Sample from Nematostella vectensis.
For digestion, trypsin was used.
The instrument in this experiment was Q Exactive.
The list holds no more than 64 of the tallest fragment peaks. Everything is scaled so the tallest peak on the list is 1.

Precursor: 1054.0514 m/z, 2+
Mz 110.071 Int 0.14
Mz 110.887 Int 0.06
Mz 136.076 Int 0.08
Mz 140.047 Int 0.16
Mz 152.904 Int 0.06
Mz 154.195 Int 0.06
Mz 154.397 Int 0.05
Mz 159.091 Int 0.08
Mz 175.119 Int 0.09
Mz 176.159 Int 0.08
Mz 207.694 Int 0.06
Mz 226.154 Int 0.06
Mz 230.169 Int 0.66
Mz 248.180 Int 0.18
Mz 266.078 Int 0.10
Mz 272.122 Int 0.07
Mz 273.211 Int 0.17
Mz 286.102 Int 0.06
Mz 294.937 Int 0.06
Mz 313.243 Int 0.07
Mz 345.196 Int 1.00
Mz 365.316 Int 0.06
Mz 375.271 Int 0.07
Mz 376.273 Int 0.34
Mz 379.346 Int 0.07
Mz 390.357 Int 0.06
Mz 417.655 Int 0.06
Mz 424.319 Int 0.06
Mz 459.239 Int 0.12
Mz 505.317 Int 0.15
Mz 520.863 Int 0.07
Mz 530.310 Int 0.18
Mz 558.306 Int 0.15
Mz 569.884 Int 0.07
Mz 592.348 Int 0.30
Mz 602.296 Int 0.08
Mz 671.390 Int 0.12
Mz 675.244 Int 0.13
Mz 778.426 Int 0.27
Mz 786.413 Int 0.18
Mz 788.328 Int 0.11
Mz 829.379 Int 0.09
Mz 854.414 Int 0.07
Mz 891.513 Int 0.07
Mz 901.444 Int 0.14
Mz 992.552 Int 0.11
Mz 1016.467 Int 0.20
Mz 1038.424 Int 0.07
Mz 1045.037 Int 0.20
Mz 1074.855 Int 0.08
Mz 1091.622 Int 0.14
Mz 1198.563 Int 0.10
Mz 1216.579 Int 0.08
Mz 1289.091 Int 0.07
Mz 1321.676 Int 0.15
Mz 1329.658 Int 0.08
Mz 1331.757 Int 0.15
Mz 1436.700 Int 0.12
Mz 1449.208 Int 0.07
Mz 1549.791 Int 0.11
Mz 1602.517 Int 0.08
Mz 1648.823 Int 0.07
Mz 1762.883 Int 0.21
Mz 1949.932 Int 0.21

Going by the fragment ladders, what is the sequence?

With a charge of 2+, the precursor at m/z 1054.0514 amounts to 2106.088 Da as a neutral molecule.

The y series goes from the C-terminus, and its starting value is water plus a proton (19.018):
y1 376.273: +357.255 = K(+229.16)
y2 505.317: +129.044 = E
y3 592.348: +87.031 = S
y4 778.426: +186.078 = W
y5 891.513: +113.087 = L/I
y6 992.552: +101.039 = T
y7 1091.622: +99.070 = V
y9 1321.676: +230.054 = tentatively D + D
y10 1436.700: +115.024 = D
y11 1549.791: +113.091 = L/I
y13 1762.883: +213.092 = tentatively N + V, order unknown
Subtracting the last y ion from MH+: 344.21 = an unresolved gap

b series from the N-terminal end, starting value H+ (1.007):
b1 345.196: +344.189 = tentatively D, after taking off the terminal +229.16
b2 459.239: +114.043 = N
b3 558.306: +99.067 = V
b4 671.390: +113.084 = L/I
b5 786.413: +115.023 = D
b6 901.444: +115.031 = D
b7 1016.467: +115.023 = D
b9 1216.579: +200.112 = tentatively L/I + S, or T + V, order unknown
b10 1329.658: +113.079 = L/I

That gives <gap 344.189>NVLDDDVTLWSEK(tmt); these steps do not settle the rest. Each L may be isoleucine.

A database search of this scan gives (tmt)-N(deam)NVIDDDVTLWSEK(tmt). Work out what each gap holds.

(tmt)-N(deam) weighs 344.190, for the gap of 344.189.
Peptide mass: 2106.089 Da (calculated).

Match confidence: 98%
Labelled peaks: 159.09 imm(W), 230.17 tag ion, 345.20 b1, 376.27 y1, 459.24 b2, 505.32 y2, 530.31 a3, 558.31 b3, 592.35 y3, 671.39 b4, 778.43 y4, 786.41 b5, 891.51 y5, 901.44 b6, 992.55 y6, 1016.47 b7, 1045.04 precursor-H2O++, 1091.62 y7, 1198.56 b9-H2O, 1216.58 b9, 1321.68 y9, 1329.66 b10, 1436.70 y10, 1549.79 y11, 1762.88 y13